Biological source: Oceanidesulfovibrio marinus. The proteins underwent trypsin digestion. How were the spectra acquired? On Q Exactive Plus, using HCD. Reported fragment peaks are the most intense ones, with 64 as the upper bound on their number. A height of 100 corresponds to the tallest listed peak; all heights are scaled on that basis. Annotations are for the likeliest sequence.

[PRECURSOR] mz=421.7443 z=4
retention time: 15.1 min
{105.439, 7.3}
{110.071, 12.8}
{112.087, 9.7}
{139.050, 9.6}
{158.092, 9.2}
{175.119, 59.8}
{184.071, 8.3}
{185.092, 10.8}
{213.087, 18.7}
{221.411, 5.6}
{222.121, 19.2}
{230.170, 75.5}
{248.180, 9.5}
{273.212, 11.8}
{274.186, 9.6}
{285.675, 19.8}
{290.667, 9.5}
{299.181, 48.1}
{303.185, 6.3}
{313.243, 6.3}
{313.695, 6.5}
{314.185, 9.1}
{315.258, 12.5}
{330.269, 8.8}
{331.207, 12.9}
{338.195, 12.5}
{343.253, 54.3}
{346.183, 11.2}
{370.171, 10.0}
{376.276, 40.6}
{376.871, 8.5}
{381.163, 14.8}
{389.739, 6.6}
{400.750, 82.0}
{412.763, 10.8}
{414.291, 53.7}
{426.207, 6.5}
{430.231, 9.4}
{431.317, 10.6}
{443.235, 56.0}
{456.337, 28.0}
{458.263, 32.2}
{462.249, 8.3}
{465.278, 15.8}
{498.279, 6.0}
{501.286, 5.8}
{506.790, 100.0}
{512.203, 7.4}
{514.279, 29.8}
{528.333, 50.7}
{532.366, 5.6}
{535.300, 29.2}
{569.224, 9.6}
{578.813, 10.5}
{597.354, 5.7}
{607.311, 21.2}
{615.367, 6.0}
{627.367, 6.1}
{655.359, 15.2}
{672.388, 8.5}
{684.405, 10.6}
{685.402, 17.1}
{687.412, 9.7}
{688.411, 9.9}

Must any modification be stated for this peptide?
Yes, the peptide bears a TMT 6/10/11-plex tag on the N-terminus and a TMT 6/10/11-plex tag on K8.

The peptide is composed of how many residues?
The peptide has 12 residues.

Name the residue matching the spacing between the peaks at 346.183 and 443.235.
The residue matching the gap of 97.052 is proline (P), residue mass 97.053.

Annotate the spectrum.
506.790: y7++ | 400.750: y5++ | 230.170: cleaved tag | 175.119: y1 | 443.235: y4 | 343.253: b1 | 414.291: b2 | 528.333: b3 | 458.263: y6++ | 535.300: y8++ | 222.121: y4++ | 213.087: int(PD) | 655.359: b5-NH3 | 338.195: y7+++ | 315.258: a1 | 346.183: y3 | 185.092: int(PD-CO) | 578.813: y9++ | 112.087: Imm-R-NH3 | 158.092: y1-NH3 | 672.388: b5 | 426.207: y4-NH3 | 627.367: int(GPDK[+229.1629]) | 498.279: y7-NH3++ | 615.367: b4 | 597.354: b4-H2O

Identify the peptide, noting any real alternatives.
[+229.1629]-IANSGPDK[+229.1629]PGNR (99%)

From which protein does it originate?
C4-dicarboxylate ABC transporter substrate-binding protein (DQK91_02430, A0A6P1ZLW4), residues 30 to 41.

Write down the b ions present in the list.
b1, b2, b3, b4 and b5.

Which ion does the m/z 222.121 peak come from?
You are looking at y4++ at m/z 222.121, which corresponds to the last 4 residues (PGNR), charge 2+.

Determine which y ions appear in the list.
y1, y3, y4, y5, y6, y7, y8 and y9.